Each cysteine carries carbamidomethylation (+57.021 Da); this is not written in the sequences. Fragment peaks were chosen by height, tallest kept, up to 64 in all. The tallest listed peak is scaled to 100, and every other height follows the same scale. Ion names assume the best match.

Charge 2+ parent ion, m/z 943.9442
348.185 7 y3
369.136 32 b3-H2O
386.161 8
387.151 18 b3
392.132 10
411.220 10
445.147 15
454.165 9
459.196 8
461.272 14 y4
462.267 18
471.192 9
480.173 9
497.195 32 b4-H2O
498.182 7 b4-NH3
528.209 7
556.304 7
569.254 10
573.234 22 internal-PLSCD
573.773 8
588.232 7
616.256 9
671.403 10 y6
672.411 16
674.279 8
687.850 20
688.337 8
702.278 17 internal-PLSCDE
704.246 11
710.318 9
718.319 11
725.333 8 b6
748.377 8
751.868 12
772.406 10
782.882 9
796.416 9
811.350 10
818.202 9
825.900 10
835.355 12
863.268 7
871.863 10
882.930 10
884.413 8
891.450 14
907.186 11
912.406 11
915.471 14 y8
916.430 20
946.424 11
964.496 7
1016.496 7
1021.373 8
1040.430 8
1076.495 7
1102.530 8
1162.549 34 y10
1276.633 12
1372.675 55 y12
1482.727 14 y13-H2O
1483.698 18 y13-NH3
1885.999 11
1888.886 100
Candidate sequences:
* EQEQPLSCDEPILSNK | probable
PTMs: only the fixed ones; Elemental formula: C78H127N21O31S; Calculated monoisotopic mass: 1885.8728 Da; Precursor error: +0.6 ppm; Matched intensity: 34%; Protein match: Phosphatidylethanolamine-binding protein 1 (Pebp1, P70296); Peptide ends: one end was not made by the enzyme; Stretches of unproven order: E1-E3, P5-L6, S7-C8, D9-E10, P11-I12, S14-K16

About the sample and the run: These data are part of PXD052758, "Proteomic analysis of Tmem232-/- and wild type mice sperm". This one is from Mus musculus. The proteins were cleaved with trypsin. Spectrometer: timsTOF Pro. Fragment peaks have been charge-reduced to 1+ wherever their charge could be determined.